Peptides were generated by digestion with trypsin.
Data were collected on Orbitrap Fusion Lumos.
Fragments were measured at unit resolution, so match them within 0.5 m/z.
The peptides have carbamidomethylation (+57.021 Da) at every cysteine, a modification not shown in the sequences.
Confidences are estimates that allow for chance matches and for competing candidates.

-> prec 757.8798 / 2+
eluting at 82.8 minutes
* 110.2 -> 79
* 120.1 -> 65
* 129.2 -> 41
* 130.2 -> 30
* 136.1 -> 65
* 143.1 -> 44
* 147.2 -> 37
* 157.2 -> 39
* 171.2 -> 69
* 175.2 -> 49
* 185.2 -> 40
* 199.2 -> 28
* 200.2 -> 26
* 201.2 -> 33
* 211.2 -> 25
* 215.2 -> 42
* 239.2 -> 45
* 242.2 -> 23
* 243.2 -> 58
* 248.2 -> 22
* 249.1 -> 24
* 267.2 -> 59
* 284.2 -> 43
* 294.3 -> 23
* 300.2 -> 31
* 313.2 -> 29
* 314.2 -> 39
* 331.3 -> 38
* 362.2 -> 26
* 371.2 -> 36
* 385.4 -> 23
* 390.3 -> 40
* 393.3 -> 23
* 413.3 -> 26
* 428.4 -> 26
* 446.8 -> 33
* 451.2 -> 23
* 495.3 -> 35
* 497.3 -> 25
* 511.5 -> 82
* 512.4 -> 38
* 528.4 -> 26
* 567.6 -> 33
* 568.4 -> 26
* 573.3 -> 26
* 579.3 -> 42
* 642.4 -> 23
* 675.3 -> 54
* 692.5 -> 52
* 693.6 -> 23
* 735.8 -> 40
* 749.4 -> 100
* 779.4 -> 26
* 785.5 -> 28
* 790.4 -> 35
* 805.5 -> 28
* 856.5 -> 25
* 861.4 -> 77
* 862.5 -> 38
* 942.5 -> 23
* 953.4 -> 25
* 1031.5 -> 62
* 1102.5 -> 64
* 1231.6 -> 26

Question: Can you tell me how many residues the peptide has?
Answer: It contains 13 residues.

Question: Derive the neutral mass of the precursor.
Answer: 1513.745 Da, obtained as 2 × (m/z − 1.00728).

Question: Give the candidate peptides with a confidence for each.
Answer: VAIEAGIADYW[Dioxidation]FK
Match probability: 90%

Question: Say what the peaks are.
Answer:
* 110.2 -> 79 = ?
* 120.1 -> 65 = Imm-F
* 129.2 -> 41 = y1-H2O
* 130.2 -> 30 = ?
* 136.1 -> 65 = Imm-Y
* 143.1 -> 44 = a2
* 147.2 -> 37 = y1
* 157.2 -> 39 = ?
* 171.2 -> 69 = b2
* 175.2 -> 49 = ?
* 185.2 -> 40 = ?
* 199.2 -> 28 = ?
* 200.2 -> 26 = ?
* 201.2 -> 33 = ?
* 211.2 -> 25 = ?
* 215.2 -> 42 = ?
* 239.2 -> 45 = ?
* 242.2 -> 23 = ?
* 243.2 -> 58 = ?
* 248.2 -> 22 = ?
* 249.1 -> 24 = ?
* 267.2 -> 59 = ?
* 284.2 -> 43 = b3
* 294.3 -> 23 = y2
* 300.2 -> 31 = ?
* 313.2 -> 29 = ?
* 314.2 -> 39 = ?
* 331.3 -> 38 = ?
* 362.2 -> 26 = ?
* 371.2 -> 36 = ?
* 385.4 -> 23 = a4
* 390.3 -> 40 = ?
* 393.3 -> 23 = ?
* 413.3 -> 26 = b4
* 428.4 -> 26 = ?
* 446.8 -> 33 = ?
* 451.2 -> 23 = ?
* 495.3 -> 35 = ?
* 497.3 -> 25 = ?
* 511.5 -> 82 = ?
* 512.4 -> 38 = ?
* 528.4 -> 26 = ?
* 567.6 -> 33 = ?
* 568.4 -> 26 = ?
* 573.3 -> 26 = ?
* 579.3 -> 42 = ?
* 642.4 -> 23 = ?
* 675.3 -> 54 = y4
* 692.5 -> 52 = ?
* 693.6 -> 23 = ?
* 735.8 -> 40 = ?
* 749.4 -> 100 = ?
* 779.4 -> 26 = ?
* 785.5 -> 28 = ?
* 790.4 -> 35 = y5
* 805.5 -> 28 = ?
* 856.5 -> 25 = ?
* 861.4 -> 77 = y6
* 862.5 -> 38 = y6 isotope
* 942.5 -> 23 = ?
* 953.4 -> 25 = ?
* 1031.5 -> 62 = y8
* 1102.5 -> 64 = y9
* 1231.6 -> 26 = y10

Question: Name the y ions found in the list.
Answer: y1, y2, y4, y5, y6, y8, y9 and y10.

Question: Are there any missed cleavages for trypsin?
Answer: No.

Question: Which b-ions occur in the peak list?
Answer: b2, b3 and b4.

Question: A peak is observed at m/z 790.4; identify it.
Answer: The ion observed at m/z 790.4 is y5. It represents the last 5 residues (DYWFK), charge 1+.